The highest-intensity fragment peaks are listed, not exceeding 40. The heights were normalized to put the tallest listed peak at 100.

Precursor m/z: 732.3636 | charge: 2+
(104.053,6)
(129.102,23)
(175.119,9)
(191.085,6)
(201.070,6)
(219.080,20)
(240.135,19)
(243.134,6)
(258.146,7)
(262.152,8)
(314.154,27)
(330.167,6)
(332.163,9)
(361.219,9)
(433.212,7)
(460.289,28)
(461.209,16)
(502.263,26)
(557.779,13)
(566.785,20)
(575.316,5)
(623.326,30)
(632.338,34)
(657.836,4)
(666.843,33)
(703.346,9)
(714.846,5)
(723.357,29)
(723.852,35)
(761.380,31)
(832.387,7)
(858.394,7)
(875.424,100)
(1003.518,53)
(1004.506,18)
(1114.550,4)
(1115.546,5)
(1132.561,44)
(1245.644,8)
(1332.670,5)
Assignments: 175.12 (y1 +R); 262.15 (y2 +S); 361.22 (y3 +V); 460.29 (y4 +V); 575.32 (y5 +D); 632.34 (y6 +G); 761.38 (y7 +E); 875.42 (y8 +N); 1003.52 (y9 +K); 502.26 (y9++); 1132.56 (y10 +E); 566.79 (y10++); 1245.64 (y11 +I); 623.33 (y11++); 1332.67 (y12 +S); 666.84 (y12++); 219.08 (b2 +MS); 332.16 (b3 +I); 461.21 (b4 +E); 703.35 (b6 +KN); 832.39 (b7 +E); 858.39 (y8-NH3); 1114.55 (y10-H2O); 557.78 (y10-H2O++); 657.84 (y12-H2O++); 201.07 (b2-H2O); 314.15 (b3-H2O); 191.09 (a2); 433.21 (a4); 723.36 (precursor-H2O++); 723.85 (precursor-NH3++); 240.14 (int EK-H2O); 243.13 (int IE); 258.15 (int EK); 330.17 (int SIE); 104.05 (imm. M); 1115.55 (y10-H2O isotope)
Best match: MSIEKNEGDVVSR
Match confidence: 99%
Molecular formula: C59H102N18O23S
Calculated mass: 1462.7086 Da
Error: +2.8 ppm
Cleavages seen: 12 of 12
Protein match: Type 2 DNA topoisomerase 6 subunit B (top6B, Q6LYK2)
Protein positions: 154-166
Species: Methanococcus maripaludis
Observed mass: 1462.713 Da
Order not shown by the fragments: none

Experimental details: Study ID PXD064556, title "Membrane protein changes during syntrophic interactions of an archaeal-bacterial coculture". Species in the dataset: Nitratidesulfovibrio vulgaris str. Hildenborough and Methanococcus maripaludis S2. Proteolytic enzyme: trypsin. Spectra were recorded on Orbitrap Exploris 480 using HCD fragmentation.